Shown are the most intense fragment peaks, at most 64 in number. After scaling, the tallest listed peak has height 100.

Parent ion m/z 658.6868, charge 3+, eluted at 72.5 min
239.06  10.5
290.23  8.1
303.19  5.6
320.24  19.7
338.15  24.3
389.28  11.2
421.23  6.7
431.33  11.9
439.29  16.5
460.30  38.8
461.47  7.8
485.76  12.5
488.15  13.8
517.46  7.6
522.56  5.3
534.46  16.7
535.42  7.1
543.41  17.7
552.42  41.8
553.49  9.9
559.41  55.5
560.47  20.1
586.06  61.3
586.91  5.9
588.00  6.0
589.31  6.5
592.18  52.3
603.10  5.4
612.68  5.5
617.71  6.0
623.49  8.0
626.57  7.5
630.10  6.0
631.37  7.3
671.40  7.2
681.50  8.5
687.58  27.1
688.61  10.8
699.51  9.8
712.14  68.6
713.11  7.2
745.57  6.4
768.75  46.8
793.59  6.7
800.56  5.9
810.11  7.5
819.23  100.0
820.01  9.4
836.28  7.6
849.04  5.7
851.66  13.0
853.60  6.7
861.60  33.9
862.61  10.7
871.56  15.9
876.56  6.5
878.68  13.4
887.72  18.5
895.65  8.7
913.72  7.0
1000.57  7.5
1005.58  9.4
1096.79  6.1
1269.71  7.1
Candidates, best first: {"SLHTLFGDELC[Propionamide]KVATLR": 0.90}
Molecular formula: C87H144N24O26S
Matched intensity: 73%
Bond coverage: 12 of 16
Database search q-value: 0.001
Fragment matches: b3-18 at 320.24, b3 at 338.15, y3 at 389.28, b4-18 at 421.23, y7^2+ at 431.33, b4 at 439.29, y4 at 460.30, y4 isotope at 461.47, y8^2+ at 488.15, b5-18 at 534.46, b5-18 isotope at 535.42, y9-18^2+ at 543.41, b5 or y9^2+ at 552.42, y5 at 559.41, y5 isotope at 560.47, y15^3+ at 592.18, a6 at 671.40, b6-18 at 681.50, y6 at 687.58, y6 isotope at 688.61, b6 at 699.51, y12^2+ at 712.14, y13^2+ at 768.75, b14^2+ at 793.59, y14-18^2+ at 810.11, y14^2+ at 819.23, y7 at 861.60, y7 isotope at 862.61, b8 at 871.56, y15-18^2+ at 878.68, y15^2+ at 887.72, b9 at 1000.57, b11-18 at 1269.71

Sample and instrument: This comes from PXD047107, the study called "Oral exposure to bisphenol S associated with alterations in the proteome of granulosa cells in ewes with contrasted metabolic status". The biological material was derived from Ovis aries. The sample: strain: Ile-de-France; material: granulosa cells from preovulatory follicles; fraction: gel band 1. Protease: trypsin. The peptides were measured on LTQ Orbitrap Velos. Fragment m/z values are accurate only to about 0.5.